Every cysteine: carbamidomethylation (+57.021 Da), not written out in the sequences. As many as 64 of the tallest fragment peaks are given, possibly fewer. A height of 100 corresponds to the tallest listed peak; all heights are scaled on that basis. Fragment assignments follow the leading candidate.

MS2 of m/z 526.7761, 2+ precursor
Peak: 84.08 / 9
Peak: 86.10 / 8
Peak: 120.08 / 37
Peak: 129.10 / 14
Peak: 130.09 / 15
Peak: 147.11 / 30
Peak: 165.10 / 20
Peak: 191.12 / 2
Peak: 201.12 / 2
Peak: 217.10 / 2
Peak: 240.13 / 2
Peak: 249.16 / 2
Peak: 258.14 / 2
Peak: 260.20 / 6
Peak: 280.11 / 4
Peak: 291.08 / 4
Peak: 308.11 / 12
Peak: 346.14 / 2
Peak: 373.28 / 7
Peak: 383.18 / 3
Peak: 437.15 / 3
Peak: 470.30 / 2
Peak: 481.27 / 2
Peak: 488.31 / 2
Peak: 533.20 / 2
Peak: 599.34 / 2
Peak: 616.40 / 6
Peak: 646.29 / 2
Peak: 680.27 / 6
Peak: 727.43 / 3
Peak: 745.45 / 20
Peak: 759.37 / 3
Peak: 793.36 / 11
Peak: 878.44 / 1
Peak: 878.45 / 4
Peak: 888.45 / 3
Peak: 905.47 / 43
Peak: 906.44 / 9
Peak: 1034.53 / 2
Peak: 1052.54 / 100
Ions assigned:
mz,ion
147.11,y1
260.20,y2
373.28,y3
488.31,y4
616.40,y5
745.45,y6
905.47,y7
308.11,b2
437.15,b3
680.27,b5
793.36,b6
906.44,b7
129.10,y1-H2O
130.09,y1-NH3
470.30,y4-H2O
727.43,y6-H2O
888.45,y7-NH3
280.11,a2
878.44,a7
1052.54,precursor
240.13,EK-H2O internal
258.14,EK internal
533.20,CEKD internal
84.08,imm. K-NH3
86.10,imm. L/I
120.08,imm. F
Best match: FCEKDLLK
How sure: 99%
Error: +0.4 ppm | Cleavages seen: 7 of 7 | Observed mass: 1051.538 Da | Order not shown by the fragments: none

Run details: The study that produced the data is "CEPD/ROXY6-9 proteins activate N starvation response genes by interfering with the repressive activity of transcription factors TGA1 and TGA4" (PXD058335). The analysed material came from Arabidopsis thaliana. Proximity labeling (TurboID) was used to identify proteins near the glutaredoxin-like protein ROXY9/CEPD in Arabidopsis roots, to understand how CEPDs activate nitrogen starvation response genes through TGA1/TGA4 transcription factors. Roots from UBQ10:HA2-TurboID-ROXY9 lines (cepd quadruple mutant background) and a UBQ10:HA2-TurboID control line, grown under full-nutrition or full-to-low nitrogen transfer regimes, were biotin-labeled in 4 independent experiments. Sample conditions: strain: Col-0; material: root; treatment: biotin 150 µM, 1 h; extract: streptavidin pull-down of biotinylated proteins. Protein digestion was performed with trypsin. Instrument | Q Exactive HF. The peak lists were processed by MaxQuant, which moves fragments of known charge to their 1+ m/z.